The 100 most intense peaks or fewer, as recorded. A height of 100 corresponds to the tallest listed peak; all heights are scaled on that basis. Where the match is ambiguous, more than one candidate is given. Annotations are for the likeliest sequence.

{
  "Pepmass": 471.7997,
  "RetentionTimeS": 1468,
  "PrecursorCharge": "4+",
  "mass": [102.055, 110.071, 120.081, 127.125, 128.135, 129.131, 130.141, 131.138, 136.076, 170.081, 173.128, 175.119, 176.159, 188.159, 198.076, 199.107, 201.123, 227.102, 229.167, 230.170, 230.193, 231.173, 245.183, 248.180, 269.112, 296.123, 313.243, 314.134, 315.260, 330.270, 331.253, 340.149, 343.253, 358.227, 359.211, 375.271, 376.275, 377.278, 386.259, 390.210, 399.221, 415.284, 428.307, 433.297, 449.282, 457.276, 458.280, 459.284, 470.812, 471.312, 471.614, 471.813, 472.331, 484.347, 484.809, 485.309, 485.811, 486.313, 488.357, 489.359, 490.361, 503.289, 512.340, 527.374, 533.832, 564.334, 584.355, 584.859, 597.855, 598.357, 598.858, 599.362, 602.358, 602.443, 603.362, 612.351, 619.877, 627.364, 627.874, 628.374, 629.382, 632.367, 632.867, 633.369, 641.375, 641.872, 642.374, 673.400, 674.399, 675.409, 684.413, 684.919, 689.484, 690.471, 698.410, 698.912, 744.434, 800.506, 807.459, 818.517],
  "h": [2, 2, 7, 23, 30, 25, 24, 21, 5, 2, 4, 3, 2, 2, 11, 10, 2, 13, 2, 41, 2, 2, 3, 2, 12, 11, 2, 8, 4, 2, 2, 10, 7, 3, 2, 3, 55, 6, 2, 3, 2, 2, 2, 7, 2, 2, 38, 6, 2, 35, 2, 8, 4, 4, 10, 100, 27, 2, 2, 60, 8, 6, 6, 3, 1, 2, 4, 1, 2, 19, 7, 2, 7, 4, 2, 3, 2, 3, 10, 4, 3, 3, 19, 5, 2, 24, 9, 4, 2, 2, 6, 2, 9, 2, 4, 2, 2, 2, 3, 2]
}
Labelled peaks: 102.055: immonium E; 127.125: reporter; 128.135: reporter; 129.131: reporter; 130.141: reporter; 131.138: reporter; 173.128: int. SI-CO; 199.107: int. PE-CO; 201.123: int. SI; 227.102: int. PE; 230.170: tag ion; 231.173: tag ion+i; 245.183: y2^2; 296.123: int. PES-H2O; 314.134: int. PES; 315.260: a1; 343.253: b1; 376.275: y1; 377.278: y1+i; 415.284: int. GK(tmt); 449.282: y6-H2O^2; 458.280: b2; 459.284: b2+i; 485.309: b5^2; 485.811: b5^2+i; 486.313: b5^2+2i; 489.359: y2; 490.361: y2+i; 512.340: int. PGK(tmt); 533.832: b6^2; 584.355: a4; 598.357: b7^2; 598.858: b7^2+i; 599.362: b7^2+2i; 602.443: y3; 612.351: b4; 627.364: int. DPGK(tmt); 632.867: b8-H2O^2; 633.369: b8-H2O^2+i; 641.872: b8^2; 642.374: b8^2+i; 698.410: b9^2; 698.912: b9^2+i; 800.506: y5-H2O; 818.517: y5
Match: (tmt)-IDPGK(tmt)PESILK(tmt)
Estimated confidence: firm
Competing matches: n/a
Monoisotopic mass: 1883.1700 Da
Precursor error: -0.2 ppm
Cleavages seen: 9 of 10
Precursor neutral mass: 1883.170 Da
Order not shown by the fragments: P3-G4

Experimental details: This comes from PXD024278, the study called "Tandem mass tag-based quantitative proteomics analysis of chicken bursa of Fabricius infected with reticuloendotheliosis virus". The origin of the sample is Gallus gallus. Recorded for this sample: strain: specific-pathogen-free chicken; material: bursa of Fabricius; fraction: 5. Cleaved with trypsin. For these measurements the instrument was Q Exactive Plus and fragmentation was done by HCD.